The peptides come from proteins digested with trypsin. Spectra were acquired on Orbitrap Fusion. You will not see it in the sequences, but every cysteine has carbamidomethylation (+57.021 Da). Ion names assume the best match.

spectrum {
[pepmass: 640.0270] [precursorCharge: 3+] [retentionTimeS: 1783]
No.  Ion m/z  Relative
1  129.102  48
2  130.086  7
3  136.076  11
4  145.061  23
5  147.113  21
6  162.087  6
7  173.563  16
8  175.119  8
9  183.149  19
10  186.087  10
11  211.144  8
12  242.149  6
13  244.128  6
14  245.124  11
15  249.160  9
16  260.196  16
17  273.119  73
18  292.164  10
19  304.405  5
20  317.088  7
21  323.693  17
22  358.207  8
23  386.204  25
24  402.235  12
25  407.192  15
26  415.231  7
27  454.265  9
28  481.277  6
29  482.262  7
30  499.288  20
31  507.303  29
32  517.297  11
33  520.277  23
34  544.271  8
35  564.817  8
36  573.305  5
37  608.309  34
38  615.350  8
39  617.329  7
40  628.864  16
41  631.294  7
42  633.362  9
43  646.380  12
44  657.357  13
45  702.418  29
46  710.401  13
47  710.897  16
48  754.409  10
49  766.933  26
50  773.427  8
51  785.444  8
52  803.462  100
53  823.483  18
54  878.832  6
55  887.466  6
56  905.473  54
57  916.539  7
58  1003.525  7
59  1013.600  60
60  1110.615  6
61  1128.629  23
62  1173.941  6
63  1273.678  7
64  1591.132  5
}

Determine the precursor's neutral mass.
With 1.00728 as the proton mass, (m/z − 1.00728) × 3 = 1917.059 Da.

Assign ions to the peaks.
147.113 y1, 260.196 y2, 517.297 y4, 702.418 y6, 803.462 y7, 402.235 y7++, 916.539 y8, 1013.600 y9, 507.303 y9++, 1128.629 y10, 564.817 y10++, 628.864 y11++, 710.401 y12++, 766.933 y13++, 823.483 y14++, 145.061 b2, 273.119 b3, 386.204 b4, 499.288 b5, 905.473 b8, 1273.678 b12, 129.102 y1-H2O, 130.086 y1-NH3, 1110.615 y10-H2O, 481.277 b5-H2O, 482.262 b5-NH3, 887.466 b8-H2O, 245.124 a3, 358.207 a4, 183.149 internal-PI-CO, 186.087 internal-GQ, 211.144 internal-PI, 242.149 internal-QI, 244.128 internal-KD, 292.164 internal-YK, 407.192 internal-YKD, 415.231 internal-TGKQ, 454.265 internal-KDPI, 520.277 internal-LYKD, 136.076 immonium Y, 710.897 y12++ isotope

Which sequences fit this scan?
SGQILYKDPITGKQELK [99%]